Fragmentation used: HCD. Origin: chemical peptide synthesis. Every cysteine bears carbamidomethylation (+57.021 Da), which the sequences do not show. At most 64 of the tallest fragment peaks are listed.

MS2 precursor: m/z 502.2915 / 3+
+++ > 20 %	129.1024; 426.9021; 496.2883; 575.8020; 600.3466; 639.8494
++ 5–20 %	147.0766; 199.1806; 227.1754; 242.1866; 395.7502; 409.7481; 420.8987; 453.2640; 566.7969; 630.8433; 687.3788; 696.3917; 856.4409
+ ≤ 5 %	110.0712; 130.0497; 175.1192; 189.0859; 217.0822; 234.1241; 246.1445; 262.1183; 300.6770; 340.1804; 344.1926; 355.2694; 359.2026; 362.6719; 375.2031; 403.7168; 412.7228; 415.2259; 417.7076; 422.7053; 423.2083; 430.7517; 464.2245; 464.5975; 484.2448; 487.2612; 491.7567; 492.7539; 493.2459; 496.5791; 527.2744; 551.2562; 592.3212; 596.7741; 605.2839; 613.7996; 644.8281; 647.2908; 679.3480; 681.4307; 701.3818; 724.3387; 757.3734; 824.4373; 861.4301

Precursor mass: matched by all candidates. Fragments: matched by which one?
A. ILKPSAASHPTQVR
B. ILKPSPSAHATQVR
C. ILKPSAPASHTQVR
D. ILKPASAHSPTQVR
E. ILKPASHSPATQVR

Chosen: D (ILKPASAHSPTQVR).

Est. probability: 99%
What each peak is: y1 = 175.1192, y5 = 600.3466, y5(2+) = 300.6770, y6 = 687.3788, y6(2+) = 344.1926, y7 = 824.4373, y7(2+) = 412.7228, y9(2+) = 491.7567, y10(2+) = 527.2744, y11(2+) = 575.8020, y12(2+) = 639.8494, y12(3+) = 426.9021, y13(2+) = 696.3917, y13(3+) = 464.5975, b2 = 227.1754, b3 = 355.2694, b7 = 681.4307, b8(2+) = 409.7481, b9(2+) = 453.2640, y7-18(2+) = 403.7168, y11-18(2+) = 566.7969, y12-18(2+) = 630.8433, a2 = 199.1806, prec-18(3+) = 496.2883, int. LK = 242.1866, int. PASAH = 464.2245, int. PASAHS = 551.2562, immonium H = 110.0712